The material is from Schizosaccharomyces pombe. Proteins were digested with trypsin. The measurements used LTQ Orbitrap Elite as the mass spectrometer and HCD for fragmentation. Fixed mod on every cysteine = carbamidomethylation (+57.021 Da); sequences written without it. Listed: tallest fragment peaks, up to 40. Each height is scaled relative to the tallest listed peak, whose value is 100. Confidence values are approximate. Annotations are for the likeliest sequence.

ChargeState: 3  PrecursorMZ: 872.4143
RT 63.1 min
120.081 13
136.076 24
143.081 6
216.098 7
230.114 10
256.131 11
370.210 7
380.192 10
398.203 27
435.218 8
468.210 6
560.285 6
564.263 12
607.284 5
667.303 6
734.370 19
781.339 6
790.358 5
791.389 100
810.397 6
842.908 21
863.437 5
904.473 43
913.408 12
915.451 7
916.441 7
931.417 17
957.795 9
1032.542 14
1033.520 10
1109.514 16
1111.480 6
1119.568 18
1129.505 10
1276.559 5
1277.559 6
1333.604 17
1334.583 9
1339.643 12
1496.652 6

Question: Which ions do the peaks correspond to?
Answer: 435.218 [y4], 564.263 [y5], 734.370 [y7], 791.389 [y8], 904.473 [y9], 1032.542 [y10], 1119.568 [y11], 560.285 [y11 2+], 1339.643 [y13], 842.908 [y16 2+], 916.441 [y17 2+], 1109.514 [y21 2+], 143.081 [b2], 230.114 [b3], 398.203 [b5], 931.417 [b10], 1129.505 [b12], 1276.559 [b13], 1333.604 [b14], 1496.652 [b15], 380.192 [b5-H2O], 913.408 [b10-H2O], 370.210 [a5], 216.098 [int SQ], 256.131 [int ASP], 468.210 [int PAPSD], 120.081 [immonium F], 136.076 [immonium Y], 1277.559 [b13 isotope]

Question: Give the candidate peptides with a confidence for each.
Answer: AASPAPSDSFPTFGYSQLGGLENSSK
Conf.: secure
Other possibilities: none found